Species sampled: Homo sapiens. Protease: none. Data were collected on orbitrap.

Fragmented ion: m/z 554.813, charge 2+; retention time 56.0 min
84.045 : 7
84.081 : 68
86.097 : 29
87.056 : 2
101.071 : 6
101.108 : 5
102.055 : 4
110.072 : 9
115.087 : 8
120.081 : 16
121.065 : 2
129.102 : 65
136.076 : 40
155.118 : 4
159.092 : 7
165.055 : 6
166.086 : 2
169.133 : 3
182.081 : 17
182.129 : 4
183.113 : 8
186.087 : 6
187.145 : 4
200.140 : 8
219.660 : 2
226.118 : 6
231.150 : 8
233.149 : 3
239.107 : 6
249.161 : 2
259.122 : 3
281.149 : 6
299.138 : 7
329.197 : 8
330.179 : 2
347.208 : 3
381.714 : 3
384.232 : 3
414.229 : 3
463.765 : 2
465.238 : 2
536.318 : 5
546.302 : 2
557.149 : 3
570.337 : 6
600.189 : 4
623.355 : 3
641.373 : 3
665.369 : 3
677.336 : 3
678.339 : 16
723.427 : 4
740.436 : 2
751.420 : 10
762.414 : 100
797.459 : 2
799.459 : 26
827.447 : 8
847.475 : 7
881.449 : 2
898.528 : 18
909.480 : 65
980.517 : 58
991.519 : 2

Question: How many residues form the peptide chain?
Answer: It contains 9 residues.

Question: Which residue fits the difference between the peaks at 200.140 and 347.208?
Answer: Delta = 147.068; match: phenylalanine (F) (residue mass 147.068).

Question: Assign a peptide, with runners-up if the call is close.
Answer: KAFPERVYV
Reliability: 99%

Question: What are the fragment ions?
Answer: 281.149 -> y2, 536.318 -> y4, 665.369 -> y5, 762.414 -> y6, 381.714 -> y6++, 909.480 -> y7, 980.517 -> y8, 200.140 -> b2, 347.208 -> b3, 182.129 -> b2-H2O, 183.113 -> b2-NH3, 329.197 -> b3-H2O, 330.179 -> b3-NH3, 101.108 -> a1, 546.302 -> precursor-NH3++, 84.045 -> imm. E-H2O, 84.081 -> imm. K-NH3, 102.055 -> imm. E, 120.081 -> imm. F, 136.076 -> imm. Y

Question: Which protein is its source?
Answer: GRB2-associated and regulator of MAPK protein 1 (GAREM1, Q9H706), residues 114 to 122.

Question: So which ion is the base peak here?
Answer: At m/z 762.414 the ion is y6, which denotes the last 6 residues (PERVYV), charge 1+.

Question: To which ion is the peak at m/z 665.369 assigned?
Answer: Identity of m/z 665.369: y5 - the last 5 residues (ERVYV), charge 1+.

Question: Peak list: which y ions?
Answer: y2, y4, y5, y6, y7 and y8.